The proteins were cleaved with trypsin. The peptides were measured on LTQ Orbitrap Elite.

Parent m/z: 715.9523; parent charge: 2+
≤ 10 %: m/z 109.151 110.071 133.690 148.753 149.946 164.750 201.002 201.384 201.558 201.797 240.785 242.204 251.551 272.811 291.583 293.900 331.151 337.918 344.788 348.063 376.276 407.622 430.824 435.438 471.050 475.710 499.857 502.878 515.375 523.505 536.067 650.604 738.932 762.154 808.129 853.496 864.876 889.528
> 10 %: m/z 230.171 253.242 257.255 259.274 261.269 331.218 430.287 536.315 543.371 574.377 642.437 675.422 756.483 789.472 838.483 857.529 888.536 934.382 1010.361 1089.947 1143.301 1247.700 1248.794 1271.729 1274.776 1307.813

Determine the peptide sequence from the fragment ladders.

Since the precursor at m/z 715.9523 has charge 2+, its neutral mass is 1429.890 Da.

From the C-terminus, the y series, with water plus one proton (19.018) as its origin:
y1 376.276: +357.258 = K(+229.16)
y3 574.377: +198.101 = a gap (could be P + T, in either order)
y4 675.422: +101.045 = T
y5 789.472: +114.050 = N
y6 888.536: +99.064 = V
The gap from the last y ion to the whole peptide (MH+) is 542.36, which corresponds to a gap (residues unknown)

b ions, from the N-terminus, starting at a proton (1.007):
b1 331.218: +330.211 = T with the terminal +229.16
b2 430.287: +99.069 = V
b3 543.371: +113.084 = L/I
b4 642.437: +99.066 = V
b5 756.483: +114.046 = N
b6 857.529: +101.046 = T
End of the b ladder to MH+ - H2O: 555.36 = a gap (residues unknown)

What the steps support is [TMT6plex]-TVLVNT<198.101>K[TMT6plex]; they leave the rest open. L stands for leucine or isoleucine, which have the same mass.

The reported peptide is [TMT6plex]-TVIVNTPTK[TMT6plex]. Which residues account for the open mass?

198.101 = PT (calculated 198.100)
Its calculated mass is 1429.891 Da, and the precursor gives 1429.890.

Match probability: 0.99
Peak assignments:
whole tag: 230.171
y3: 574.377
b1: 331.218
b2: 430.287
b5: 756.483
b4: 642.437
b3: 543.371
y6: 888.536
y4: 675.422
b6: 857.529
y5: 789.472
a3: 515.375
y1: 376.276